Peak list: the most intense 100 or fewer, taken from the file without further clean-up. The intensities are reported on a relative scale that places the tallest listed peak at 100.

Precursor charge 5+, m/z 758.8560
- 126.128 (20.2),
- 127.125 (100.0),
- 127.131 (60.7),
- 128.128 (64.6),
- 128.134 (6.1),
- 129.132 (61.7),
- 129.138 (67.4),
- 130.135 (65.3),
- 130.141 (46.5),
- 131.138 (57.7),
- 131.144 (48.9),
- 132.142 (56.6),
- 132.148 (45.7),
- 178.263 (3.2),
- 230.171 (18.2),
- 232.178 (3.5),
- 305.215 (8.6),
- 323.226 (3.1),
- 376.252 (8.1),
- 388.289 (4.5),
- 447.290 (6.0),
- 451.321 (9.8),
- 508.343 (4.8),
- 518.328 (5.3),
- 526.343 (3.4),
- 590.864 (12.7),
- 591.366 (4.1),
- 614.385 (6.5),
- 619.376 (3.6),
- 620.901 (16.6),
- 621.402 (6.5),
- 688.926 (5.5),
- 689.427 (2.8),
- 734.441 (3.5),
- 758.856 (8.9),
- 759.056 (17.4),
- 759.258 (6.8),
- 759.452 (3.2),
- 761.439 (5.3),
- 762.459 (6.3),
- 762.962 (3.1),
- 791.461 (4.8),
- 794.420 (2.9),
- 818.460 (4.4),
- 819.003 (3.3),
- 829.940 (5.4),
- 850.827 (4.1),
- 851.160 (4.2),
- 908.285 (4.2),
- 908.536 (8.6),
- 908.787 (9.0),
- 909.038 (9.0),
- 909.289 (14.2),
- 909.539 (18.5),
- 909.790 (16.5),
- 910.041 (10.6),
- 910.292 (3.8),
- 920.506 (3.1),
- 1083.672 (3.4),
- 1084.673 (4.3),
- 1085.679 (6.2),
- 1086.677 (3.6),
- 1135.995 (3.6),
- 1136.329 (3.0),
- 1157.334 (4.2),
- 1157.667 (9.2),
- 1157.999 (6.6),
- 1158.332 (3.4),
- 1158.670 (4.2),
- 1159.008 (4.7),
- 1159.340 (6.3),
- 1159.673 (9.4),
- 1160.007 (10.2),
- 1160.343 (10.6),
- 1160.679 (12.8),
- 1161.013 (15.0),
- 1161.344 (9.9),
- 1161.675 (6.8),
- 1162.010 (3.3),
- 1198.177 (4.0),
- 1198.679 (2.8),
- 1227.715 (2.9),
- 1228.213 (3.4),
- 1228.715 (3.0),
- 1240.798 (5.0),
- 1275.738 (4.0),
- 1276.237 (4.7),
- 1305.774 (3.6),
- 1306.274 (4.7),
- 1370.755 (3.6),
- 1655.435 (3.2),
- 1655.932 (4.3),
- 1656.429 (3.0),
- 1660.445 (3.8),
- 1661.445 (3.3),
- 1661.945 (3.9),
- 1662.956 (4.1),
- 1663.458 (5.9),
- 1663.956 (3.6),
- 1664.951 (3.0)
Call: [+304.2071]-AAATK[+304.2071]EPVFIPRPGITYEPPK[+304.2071]YK[+304.2071]
Certainty: 0.99
Close rivals: none in contention
Modifications: a TMTpro tag on the N-terminus, a TMTpro tag on K5, a TMTpro tag on K21 and a TMTpro tag on K23 | Monoisotopic mass: 3789.2339 Da | Precursor error: +2.6 ppm | Intensity explained: 71% | Bonds covered: 12 of 22 | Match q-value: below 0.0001 | Protein's organism: Mus musculus | Observed mass: 3789.244 Da
Interpreted peaks: reporter = 126.13 | reporter = 127.13 | reporter = 127.13 | reporter = 128.13 | reporter = 128.13 | reporter = 129.13 | reporter = 129.14 | reporter = 130.14 | reporter = 130.14 | reporter = 131.14 | reporter = 131.14 | reporter = 132.14 | reporter = 132.15 | intact tag = 305.22 | b1 = 376.25 | b2 = 447.29 | y1 = 451.32 | b3 = 518.33 | b5^2 = 526.34 | b6^2 = 590.86 | b6^2 M+1 = 591.37 | y2 = 614.39 | b4 = 619.38 | y5^2 = 620.90 | y5^2 M+1 = 621.40 | b8^2 = 688.93 | b8^2 M+1 = 689.43 | int ATK[+304.2071]E = 734.44 | parent^5 = 758.86 | parent^5 M+1 = 759.06 | parent^5 M+2 = 759.26 | parent^5 M+3 = 759.45 | b9^2 = 762.46 | b9^2 M+1 = 762.96 | b10^2 = 819.00 | b18^3 = 850.83 | b18^3 M+1 = 851.16 | y5 = 1240.80 | b18^2 = 1275.74 | b18^2 M+1 = 1276.24 | y17^2 = 1305.77 | y17^2 M+1 = 1306.27

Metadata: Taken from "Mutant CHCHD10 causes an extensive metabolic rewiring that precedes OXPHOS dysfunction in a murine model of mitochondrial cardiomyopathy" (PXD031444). organism=Mus musculus. Conditions of this sample: material: heart. Digestion of the proteins employed trypsin. The instrument was Orbitrap Fusion Lumos, and the fragmentation method was HCD.